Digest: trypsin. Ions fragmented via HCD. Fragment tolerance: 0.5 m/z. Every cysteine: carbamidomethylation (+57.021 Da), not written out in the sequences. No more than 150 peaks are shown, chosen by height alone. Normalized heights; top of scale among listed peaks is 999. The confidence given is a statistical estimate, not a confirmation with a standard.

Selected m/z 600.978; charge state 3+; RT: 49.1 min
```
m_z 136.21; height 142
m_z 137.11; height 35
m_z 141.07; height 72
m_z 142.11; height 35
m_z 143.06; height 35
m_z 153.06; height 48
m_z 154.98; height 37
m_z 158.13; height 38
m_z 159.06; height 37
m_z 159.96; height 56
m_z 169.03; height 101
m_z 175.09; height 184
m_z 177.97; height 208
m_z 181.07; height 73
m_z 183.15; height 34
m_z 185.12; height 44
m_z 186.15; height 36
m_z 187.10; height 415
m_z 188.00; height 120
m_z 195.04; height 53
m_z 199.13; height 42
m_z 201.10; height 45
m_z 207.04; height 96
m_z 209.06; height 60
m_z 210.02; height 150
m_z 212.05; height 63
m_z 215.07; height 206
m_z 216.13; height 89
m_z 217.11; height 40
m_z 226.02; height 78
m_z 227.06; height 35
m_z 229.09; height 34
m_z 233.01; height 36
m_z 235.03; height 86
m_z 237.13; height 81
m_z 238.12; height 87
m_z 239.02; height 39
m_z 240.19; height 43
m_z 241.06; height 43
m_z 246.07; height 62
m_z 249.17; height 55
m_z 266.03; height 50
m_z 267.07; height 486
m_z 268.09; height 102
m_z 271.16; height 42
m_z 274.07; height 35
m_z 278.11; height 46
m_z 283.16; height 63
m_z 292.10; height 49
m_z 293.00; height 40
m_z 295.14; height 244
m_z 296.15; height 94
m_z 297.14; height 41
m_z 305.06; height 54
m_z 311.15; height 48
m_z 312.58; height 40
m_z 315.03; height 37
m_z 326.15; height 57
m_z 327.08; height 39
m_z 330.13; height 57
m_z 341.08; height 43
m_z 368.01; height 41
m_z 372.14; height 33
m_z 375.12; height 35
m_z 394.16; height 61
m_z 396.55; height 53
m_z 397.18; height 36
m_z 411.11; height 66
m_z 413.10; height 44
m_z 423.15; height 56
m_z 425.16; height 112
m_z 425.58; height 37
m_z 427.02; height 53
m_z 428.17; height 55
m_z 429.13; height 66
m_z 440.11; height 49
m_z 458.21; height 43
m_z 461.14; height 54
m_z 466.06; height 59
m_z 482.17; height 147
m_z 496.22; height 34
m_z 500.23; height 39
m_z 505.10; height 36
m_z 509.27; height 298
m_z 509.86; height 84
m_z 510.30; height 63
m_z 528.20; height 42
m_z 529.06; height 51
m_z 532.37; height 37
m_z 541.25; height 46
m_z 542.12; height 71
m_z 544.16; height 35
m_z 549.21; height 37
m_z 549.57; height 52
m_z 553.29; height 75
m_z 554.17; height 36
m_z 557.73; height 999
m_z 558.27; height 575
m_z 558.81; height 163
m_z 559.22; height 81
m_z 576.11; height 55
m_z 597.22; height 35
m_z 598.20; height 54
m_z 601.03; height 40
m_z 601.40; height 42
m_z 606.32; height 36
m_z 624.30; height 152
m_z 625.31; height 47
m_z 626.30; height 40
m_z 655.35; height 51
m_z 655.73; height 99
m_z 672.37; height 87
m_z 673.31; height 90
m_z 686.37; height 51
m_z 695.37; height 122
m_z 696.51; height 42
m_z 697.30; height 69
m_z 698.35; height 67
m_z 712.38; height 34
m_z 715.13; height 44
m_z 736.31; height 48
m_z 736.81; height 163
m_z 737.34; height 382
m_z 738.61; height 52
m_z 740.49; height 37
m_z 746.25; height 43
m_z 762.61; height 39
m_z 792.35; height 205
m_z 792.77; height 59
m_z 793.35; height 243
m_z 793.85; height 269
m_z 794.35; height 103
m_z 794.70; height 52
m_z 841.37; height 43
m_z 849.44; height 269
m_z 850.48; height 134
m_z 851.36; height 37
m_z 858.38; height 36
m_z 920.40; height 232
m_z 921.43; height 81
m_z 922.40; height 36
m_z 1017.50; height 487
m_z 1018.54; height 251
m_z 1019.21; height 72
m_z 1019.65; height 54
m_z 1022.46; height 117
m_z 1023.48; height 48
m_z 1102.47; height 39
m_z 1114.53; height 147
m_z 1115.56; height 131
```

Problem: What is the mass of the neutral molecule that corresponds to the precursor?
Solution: First m/z − 1.00728, then × 3: 1799.912 Da.

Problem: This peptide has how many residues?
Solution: Residue count: 18.

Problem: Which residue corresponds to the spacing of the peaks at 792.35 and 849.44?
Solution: The gap amounts to 57.09; the matching residue is glycine (G) at residue mass 57.02.

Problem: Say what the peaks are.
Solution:
175.09 y1
274.07 y2
411.11 y3
482.17 y4
553.29 y5
624.30 y6
695.37 y7
792.35 y8
849.44 y9
920.40 y10
1017.50 y11
509.27 y11^2
1114.53 y12
557.73 y12^2
672.37 y15^2
295.14 b2
458.21 b3
267.07 a2
425.16 y9^2 or y14^3
554.17 y5 M+1
625.31 y6 M+1
696.51 y7 M+1
850.48 y9 M+1
921.43 y10 M+1
1018.54 y11 M+1
1115.56 y12 M+1

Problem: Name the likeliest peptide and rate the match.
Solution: FFYAGTPPAGPAAAAHVR
Posterior probability: 0.99